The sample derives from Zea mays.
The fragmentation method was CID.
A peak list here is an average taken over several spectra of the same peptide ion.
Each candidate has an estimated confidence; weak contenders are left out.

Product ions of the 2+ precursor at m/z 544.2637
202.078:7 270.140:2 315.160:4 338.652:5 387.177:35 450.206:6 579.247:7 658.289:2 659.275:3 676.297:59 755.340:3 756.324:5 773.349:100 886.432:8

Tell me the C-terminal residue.
Arginine, R.

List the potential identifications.
1) SNLPPESMGR (confident)

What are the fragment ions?
202.08 = b2; 315.16 = b3; 338.65 = y6²⁺; 387.18 = y7²⁺; 450.21 = y4; 579.25 = y5; 658.29 = y6-H2O; 659.28 = y6-NH3; 676.30 = y6; 755.34 = y7-H2O; 756.32 = y7-NH3; 773.35 = y7; 886.43 = y8

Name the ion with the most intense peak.
The peak at m/z 773.349 is y7: the last 7 residues (PPESMGR), charge 1+.

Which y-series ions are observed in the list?
y4, y5, y6, y7 and y8.